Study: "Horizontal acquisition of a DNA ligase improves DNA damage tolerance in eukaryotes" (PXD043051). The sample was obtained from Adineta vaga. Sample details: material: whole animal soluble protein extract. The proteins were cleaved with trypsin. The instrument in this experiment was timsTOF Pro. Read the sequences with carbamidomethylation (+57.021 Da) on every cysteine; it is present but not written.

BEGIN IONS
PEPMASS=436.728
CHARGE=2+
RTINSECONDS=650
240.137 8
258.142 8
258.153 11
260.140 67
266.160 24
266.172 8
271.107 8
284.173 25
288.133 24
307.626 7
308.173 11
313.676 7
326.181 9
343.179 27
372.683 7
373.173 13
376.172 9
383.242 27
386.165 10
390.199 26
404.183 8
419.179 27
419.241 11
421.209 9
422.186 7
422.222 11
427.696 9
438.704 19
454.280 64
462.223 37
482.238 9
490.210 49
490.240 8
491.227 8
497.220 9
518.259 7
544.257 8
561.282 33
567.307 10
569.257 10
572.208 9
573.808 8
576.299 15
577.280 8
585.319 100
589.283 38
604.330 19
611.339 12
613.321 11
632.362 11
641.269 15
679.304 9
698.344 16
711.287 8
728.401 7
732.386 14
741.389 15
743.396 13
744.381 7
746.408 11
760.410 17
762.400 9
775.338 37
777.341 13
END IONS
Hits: {"GT[Dehydrated]FMAVHK": "90%"}
Modifications: dehydration on T2 | Chemical formula: C40H61N11O9S | Theoretical neutral mass: 871.4374 Da | Matched intensity: 42% | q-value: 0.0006 | Measured neutral mass: 871.441 Da | Residues whose order the peaks leave open: G1-T2, H7-K8
Ions assigned: a3 260.140, y2-H2O 266.160, y2 284.173, b3 288.133, internal AVH 308.173, y3 383.242, b4 419.179, y4 454.280, b5 490.210, y5 585.319, b6 589.283, y6 732.386